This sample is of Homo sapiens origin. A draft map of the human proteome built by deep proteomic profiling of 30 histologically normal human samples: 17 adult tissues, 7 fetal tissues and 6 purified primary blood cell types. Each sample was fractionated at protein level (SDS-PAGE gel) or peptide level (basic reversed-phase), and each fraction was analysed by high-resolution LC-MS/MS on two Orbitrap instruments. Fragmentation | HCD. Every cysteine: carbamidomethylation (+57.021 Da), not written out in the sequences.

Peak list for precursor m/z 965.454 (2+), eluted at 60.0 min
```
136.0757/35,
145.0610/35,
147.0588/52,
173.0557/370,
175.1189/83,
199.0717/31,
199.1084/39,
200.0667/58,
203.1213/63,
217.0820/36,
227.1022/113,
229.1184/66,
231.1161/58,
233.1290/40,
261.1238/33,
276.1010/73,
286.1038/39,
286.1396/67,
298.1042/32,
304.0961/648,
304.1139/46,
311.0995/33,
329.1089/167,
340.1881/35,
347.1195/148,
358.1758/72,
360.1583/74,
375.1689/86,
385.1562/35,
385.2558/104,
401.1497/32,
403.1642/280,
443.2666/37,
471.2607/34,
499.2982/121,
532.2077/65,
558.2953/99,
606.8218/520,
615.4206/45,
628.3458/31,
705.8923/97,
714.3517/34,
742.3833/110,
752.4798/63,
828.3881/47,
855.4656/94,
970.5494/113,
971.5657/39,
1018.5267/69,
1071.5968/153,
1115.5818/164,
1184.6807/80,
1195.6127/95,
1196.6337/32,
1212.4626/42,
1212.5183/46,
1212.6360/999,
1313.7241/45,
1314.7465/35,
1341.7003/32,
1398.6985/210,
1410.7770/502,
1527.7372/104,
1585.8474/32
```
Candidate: [+43.0058]-EMVEGEPPYLNENPLR
Assignment confidence: 0.99
Bond coverage: 13 of 15 | Order not fixed by the main ion series: G5-E6, P14-L15
Fragment assignments: imm. Y 136.0757 | a1 145.0610 | b1 173.0557 | y1 175.1189 | internal-EP-CO 199.1084 | internal-MV-CO 203.1213 | internal-EP 227.1022 | internal-VE 229.1184 | internal-MV 231.1161 | internal-PY-CO 233.1290 | internal-PY 261.1238 | a2 276.1010 | internal-VEG 286.1396 | b2 304.0961 | internal-PPY 358.1758 | internal-MVE 360.1583 | a3 375.1689 | b3-H2O 385.1562 | y3 385.2558 | b3 403.1642 | internal-PPYL 471.2607 | y4 499.2982 | b4 532.2077 | y9^2 558.2953 | y10^2 606.8218 | y5 628.3458 | y6 742.3833 | y7 855.4656 | y8 1018.5267 | y9 1115.5818 | y10-NH3 1195.6127 | y10 1212.6360 | y12 1398.6985 | y13 1527.7372